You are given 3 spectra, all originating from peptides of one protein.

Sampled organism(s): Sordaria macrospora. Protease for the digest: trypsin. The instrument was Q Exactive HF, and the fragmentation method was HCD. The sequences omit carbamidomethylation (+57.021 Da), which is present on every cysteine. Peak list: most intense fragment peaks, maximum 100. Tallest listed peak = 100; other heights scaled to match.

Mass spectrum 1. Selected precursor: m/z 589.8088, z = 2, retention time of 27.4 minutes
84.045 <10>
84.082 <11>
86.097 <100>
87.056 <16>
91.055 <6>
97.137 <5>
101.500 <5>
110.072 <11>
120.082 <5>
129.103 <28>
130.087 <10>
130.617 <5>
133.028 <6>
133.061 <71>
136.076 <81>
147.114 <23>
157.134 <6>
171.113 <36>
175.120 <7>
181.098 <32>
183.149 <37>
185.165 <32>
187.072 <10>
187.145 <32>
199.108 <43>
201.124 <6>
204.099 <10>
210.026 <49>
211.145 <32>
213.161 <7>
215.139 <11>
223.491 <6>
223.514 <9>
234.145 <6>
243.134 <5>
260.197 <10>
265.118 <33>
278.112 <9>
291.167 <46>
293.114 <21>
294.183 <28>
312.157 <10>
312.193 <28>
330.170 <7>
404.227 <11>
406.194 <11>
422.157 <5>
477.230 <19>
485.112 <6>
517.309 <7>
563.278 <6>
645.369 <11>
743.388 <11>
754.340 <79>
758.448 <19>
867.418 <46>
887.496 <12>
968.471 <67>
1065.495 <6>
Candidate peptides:
- LPTLYNADGSK (prob. 99%)
Interpreted peaks:
86.10 → imm(L/I)
136.08 → imm(Y)
754.34 → y7
968.47 → y9
291.17 → y3
867.42 → y8
199.11 → int(PT)
183.15 → a2
171.11 → int(PT-CO)
181.10 → int(PT-H2O)
187.15 → int(TL-CO)
211.15 → b2
129.10 → y1-H2O
312.19 → b3
294.18 → b3-H2O
147.11 → y1
477.23 → y5
87.06 → imm(N)
84.08 → imm(K-NH3)
215.14 → int(TL)
406.19 → y4
130.09 → y1-NH3
187.07 → int(AD)
278.11 → int(YN)
234.15 → y2

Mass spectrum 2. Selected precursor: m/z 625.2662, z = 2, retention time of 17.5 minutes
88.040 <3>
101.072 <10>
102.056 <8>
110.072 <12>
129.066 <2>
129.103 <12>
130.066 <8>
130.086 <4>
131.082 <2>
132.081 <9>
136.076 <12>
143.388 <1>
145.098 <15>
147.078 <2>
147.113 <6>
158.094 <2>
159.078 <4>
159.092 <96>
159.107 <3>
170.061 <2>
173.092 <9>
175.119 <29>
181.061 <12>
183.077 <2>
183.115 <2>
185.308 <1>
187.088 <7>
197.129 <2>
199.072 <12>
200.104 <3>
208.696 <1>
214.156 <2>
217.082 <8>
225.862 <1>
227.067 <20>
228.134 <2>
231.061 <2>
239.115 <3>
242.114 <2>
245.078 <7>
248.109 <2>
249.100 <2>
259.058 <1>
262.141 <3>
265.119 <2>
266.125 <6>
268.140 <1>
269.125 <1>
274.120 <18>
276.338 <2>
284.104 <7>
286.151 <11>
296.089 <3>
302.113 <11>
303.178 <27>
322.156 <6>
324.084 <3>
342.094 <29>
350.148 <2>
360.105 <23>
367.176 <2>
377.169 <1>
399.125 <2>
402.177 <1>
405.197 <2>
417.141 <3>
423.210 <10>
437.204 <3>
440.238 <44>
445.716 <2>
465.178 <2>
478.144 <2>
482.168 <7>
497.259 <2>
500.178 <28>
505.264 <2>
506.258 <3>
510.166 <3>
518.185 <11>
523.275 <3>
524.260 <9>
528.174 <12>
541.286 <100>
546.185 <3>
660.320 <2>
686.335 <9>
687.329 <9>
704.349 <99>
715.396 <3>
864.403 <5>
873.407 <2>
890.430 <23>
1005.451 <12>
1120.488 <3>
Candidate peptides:
- EDDWYTHQR (prob. 99%)
Interpreted peaks:
541.29 → y4
704.35 → y5
159.09 → imm(W)
440.24 → y3
175.12 → y1
342.09 → b3-H2O
303.18 → y2
890.43 → y6
360.11 → b3
227.07 → b2-H2O
274.12 → int(DW-CO)
110.07 → imm(H)
1005.45 → y7
528.17 → b4-H2O
136.08 → imm(Y)
302.11 → int(DW)
286.15 → y2-NH3
423.21 → y3-NH3
101.07 → imm(Q)
687.33 → y5-NH3
524.26 → y4-NH3
686.34 → y5-H2O
102.06 → a1
217.08 → a2
245.08 → b2
266.13 → int(HQ)
239.12 → int(TH)
523.28 → y4-H2O
1120.49 → y8
437.20 → y6-NH3^2
546.19 → b4
417.14 → int(DDW)
262.14 → y4-H2O^2
88.04 → imm(D)
265.12 → int(YT)
367.18 → int(THQ)
445.72 → y6^2
873.41 → y6-NH3
231.06 → int(DD)
158.09 → y1-NH3
465.18 → b7-H2O^2
402.18 → int(YTH)

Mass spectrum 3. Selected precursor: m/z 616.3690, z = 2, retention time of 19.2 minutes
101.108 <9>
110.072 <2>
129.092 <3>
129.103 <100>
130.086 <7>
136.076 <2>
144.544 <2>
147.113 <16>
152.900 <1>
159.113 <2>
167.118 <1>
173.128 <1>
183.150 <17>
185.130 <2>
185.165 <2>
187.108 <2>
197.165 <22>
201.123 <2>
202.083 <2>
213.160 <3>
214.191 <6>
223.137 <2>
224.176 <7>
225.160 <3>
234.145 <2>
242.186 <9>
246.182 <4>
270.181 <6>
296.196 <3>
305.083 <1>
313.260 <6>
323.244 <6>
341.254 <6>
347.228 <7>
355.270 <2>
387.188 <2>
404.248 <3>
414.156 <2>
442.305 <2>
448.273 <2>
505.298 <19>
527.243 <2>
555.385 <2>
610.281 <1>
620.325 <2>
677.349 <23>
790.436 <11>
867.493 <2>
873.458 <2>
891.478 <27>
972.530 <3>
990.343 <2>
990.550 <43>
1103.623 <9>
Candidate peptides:
- KIVTLGDGTTVK (prob. 99%)
Interpreted peaks:
129.10 → y1-H2O
990.55 → y10
891.48 → y9
677.35 → y7
505.30 → y5
147.11 → y1
790.44 → y8
101.11 → a1
242.19 → b2
1103.62 → y11
347.23 → y3
224.18 → b2-H2O
130.09 → y1-NH3
313.26 → a3
341.25 → b3
214.19 → a2
323.24 → b3-H2O
246.18 → y2
213.16 → int(IV)
225.16 → b2-NH3
972.53 → y10-H2O
442.31 → b4
201.12 → int(VT)
620.33 → y6
448.27 → y4
873.46 → y9-H2O
555.39 → b5
867.49 → b9-H2O
387.19 → int(TLGD)
185.17 → int(IV-CO)
173.13 → int(VT-CO)

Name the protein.
Amine oxidase domain-containing protein (SMACR_02507, A0A8S8ZV60).

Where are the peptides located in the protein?
EDDWYTHQR (81-89), KIVTLGDGTTVK (248-259), LPTLYNADGSK (344-354).

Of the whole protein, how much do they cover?
32 of the 517 residues, or 6%.